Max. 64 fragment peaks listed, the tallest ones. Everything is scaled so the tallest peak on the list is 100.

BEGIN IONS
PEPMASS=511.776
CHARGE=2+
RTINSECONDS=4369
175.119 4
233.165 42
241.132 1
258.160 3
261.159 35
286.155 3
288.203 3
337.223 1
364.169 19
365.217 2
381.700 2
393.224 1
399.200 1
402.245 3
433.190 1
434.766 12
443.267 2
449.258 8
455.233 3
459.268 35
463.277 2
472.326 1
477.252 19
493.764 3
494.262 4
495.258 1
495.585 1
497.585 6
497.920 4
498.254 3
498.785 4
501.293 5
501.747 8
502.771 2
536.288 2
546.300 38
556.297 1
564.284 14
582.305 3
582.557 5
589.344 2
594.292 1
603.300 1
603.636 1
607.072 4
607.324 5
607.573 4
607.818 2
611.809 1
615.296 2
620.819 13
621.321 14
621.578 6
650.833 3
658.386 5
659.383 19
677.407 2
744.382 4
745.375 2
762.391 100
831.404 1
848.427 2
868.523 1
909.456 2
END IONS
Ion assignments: y1 175.119, a2 233.165, b2 261.159, y2 288.203, b3 364.169, y7^2 381.700, y3 402.245, a4 449.258, y8^2 455.233, y4 459.268, b4 477.252, p-H2O^2 502.771, a5 536.288, y5 546.300, b5 564.284, b6-H2O 603.300, y6 659.383, y7-H2O 744.382, y7 762.391, b8-NH3 831.404, b8 848.427, y8 909.456
Peptide call: LFCLSGNIR
Probability correct: 0.99
Modified residues: none; Bonds covered: 8 of 8; Observed mass: 1021.537 Da; Residues the ladder does not order: none

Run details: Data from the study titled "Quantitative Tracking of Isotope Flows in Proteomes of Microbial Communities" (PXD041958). The sample: organism: acid mine drainage microbial community; material: biofilm; time: time point 0; setting: laboratory bioreactor, 40 °C, aerobic. Digestion protease: trypsin. Precursors were fragmented using CID; instrument: LTQ Orbitrap Velos.